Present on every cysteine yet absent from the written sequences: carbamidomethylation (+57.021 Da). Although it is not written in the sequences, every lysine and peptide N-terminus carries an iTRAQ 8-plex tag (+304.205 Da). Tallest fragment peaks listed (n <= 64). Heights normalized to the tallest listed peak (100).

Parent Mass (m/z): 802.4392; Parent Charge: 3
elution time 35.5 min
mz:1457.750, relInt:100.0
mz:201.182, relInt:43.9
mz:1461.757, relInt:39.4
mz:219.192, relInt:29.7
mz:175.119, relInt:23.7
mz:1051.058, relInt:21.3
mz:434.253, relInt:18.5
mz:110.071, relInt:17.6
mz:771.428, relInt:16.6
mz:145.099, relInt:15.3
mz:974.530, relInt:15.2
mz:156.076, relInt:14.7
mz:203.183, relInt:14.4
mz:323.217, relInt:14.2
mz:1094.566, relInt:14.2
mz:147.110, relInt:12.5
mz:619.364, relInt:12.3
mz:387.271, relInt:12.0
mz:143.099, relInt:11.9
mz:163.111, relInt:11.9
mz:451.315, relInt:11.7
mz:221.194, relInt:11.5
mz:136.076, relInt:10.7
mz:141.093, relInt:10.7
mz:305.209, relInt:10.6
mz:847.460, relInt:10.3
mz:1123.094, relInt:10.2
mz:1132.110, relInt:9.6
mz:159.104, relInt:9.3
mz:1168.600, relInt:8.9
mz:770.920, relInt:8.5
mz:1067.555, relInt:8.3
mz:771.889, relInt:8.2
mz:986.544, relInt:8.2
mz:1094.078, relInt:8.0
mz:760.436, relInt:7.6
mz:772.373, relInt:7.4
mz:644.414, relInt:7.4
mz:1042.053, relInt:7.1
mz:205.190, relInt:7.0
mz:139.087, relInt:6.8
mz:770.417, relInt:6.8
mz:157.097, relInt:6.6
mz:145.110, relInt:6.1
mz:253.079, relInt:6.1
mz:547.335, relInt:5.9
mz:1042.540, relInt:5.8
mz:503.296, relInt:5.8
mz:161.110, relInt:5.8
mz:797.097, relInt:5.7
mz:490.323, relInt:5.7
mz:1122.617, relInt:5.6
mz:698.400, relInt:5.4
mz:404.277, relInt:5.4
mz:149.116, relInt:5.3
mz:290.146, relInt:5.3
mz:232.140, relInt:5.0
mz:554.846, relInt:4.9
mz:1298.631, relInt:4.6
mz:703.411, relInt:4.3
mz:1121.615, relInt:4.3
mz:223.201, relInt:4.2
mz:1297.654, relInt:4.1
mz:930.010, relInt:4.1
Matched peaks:
y1 175.119
y2 232.140
y5 503.296
y7 703.411
y8 760.436
y9 847.460
y11 1067.555
y12 1168.600
y13 1297.654
y15 2+ 930.010
y16 2+ 986.544
b1 434.253
b2 547.335
b3 2+ 490.323
b4 2+ 554.846
b5 2+ 619.364
b7 2+ 698.400
b8-H2O 2+ 770.920
b8-NH3 2+ 771.428
immonium Y 136.076
Assignment: ELKEETGYSGSITGIGR
Estimated confidence: high
Runners-up: n/a
Mods: only the fixed ones
Mass error: -4.2 ppm
Share of listed intensity explained: 23%
Bond coverage: 13 of 16
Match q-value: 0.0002
From protein: ADP-sugar pyrophosphatase (C7M84_001681, A0A423TT59)
Position in protein: 108-124
Observed mass: 2404.296 Da

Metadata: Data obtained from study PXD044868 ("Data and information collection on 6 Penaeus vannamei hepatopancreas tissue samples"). The sample was taken from Penaeus vannamei. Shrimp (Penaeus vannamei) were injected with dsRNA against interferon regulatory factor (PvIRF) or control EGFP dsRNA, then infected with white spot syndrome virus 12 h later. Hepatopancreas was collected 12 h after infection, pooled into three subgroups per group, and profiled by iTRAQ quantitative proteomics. Conditions of this sample: material: hepatopancreas; treatment: white spot syndrome virus infection; time: 12 h post infection. The protease used was trypsin. The peptides were measured on Q Exactive HF.